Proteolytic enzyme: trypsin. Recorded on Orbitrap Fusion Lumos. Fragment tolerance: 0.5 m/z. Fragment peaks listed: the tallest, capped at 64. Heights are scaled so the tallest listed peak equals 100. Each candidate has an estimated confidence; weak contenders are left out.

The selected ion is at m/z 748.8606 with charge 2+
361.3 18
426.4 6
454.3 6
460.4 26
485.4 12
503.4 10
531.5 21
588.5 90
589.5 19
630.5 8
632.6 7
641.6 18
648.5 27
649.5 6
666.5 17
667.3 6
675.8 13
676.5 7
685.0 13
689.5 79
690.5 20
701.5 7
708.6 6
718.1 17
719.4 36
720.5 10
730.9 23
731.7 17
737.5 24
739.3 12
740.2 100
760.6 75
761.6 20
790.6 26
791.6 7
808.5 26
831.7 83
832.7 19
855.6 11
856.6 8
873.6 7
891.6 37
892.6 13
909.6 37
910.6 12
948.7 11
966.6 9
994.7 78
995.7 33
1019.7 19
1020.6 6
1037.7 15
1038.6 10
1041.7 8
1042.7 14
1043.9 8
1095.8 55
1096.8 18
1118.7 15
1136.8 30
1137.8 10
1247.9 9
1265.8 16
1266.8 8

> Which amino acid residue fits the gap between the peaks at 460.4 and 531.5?
The gap is 71.1, which matches alanine (A), residue mass 71.0.

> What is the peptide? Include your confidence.
GASWTYAATGAVEGR
Match confidence: high, 99%

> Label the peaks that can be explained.
m/z 361.3: y3
m/z 460.4: y4
m/z 485.4: b5-H2O
m/z 503.4: b5
m/z 531.5: y5
m/z 588.5: y6
m/z 589.5: y6 M+1
m/z 632.6: y12-H2O 2+
m/z 641.6: y12 2+
m/z 648.5: b6-H2O
m/z 649.5: b6-H2O M+1
m/z 666.5: b6
m/z 667.3: b6 M+1
m/z 685.0: y13 2+
m/z 689.5: y7
m/z 690.5: y7 M+1
m/z 719.4: b7-H2O
m/z 737.5: b7
m/z 740.2: prec-H2O 2+
m/z 760.6: y8
m/z 761.6: y8 M+1
m/z 790.6: b8-H2O
m/z 791.6: b8-H2O M+1
m/z 808.5: b8
m/z 831.7: y9
m/z 832.7: y9 M+1
m/z 891.6: b9-H2O
m/z 892.6: b9-H2O M+1
m/z 909.6: b9
m/z 910.6: b9 M+1
m/z 948.7: b10-H2O
m/z 966.6: b10
m/z 994.7: y10
m/z 995.7: y10 M+1
m/z 1019.7: b11-H2O
m/z 1037.7: b11
m/z 1038.6: b11 M+1
m/z 1095.8: y11
m/z 1096.8: y11 M+1
m/z 1118.7: b12-H2O
m/z 1136.8: b12
m/z 1137.8: b12 M+1
m/z 1265.8: b13
m/z 1266.8: b13 M+1